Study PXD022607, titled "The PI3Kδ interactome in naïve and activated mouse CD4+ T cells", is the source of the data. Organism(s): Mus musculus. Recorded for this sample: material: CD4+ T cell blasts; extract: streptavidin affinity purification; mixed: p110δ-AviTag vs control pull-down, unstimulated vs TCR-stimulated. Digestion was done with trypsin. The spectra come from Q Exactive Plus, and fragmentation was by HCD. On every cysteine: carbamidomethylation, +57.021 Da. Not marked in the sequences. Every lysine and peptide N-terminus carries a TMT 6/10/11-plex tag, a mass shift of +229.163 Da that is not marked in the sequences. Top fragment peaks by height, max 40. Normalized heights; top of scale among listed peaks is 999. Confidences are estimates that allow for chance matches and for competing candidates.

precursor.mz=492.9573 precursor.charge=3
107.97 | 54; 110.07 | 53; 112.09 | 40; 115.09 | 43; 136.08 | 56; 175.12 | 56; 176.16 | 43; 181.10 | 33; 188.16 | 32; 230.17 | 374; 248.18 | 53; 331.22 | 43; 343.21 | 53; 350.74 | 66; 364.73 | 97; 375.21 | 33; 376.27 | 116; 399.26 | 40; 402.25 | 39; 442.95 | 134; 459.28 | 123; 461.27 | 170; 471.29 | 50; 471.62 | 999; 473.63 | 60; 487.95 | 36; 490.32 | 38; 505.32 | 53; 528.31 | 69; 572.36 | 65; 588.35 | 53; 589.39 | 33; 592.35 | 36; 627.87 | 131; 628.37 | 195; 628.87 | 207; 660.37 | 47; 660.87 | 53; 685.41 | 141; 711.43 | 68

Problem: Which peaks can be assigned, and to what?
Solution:
y1 +K	376.27
y2 +E	505.32
y4++ +PM[+15.9949]	375.21
b1 +T	331.22
b2 +A	402.25
b3 +G	459.28
b4 +L	572.36
b5++ +R	364.73
y3-CH4SO	588.35
y4-CH4SO	685.41
y4-CH4SO++	343.21
b5-NH3	711.43
prec-CH4SO+++	471.62
immonium R-NH3	112.09
whole tag	230.17

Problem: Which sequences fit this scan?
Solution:
1) TAGLRPM[+15.9949]EK (0.99)

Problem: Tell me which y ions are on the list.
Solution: y1, y2 and y4.

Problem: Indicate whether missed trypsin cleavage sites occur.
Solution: None present.

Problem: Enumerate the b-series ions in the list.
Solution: b1, b2, b3, b4 and b5.

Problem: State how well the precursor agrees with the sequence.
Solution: Theory gives m/z 492.9585; the error is then -2.4 ppm.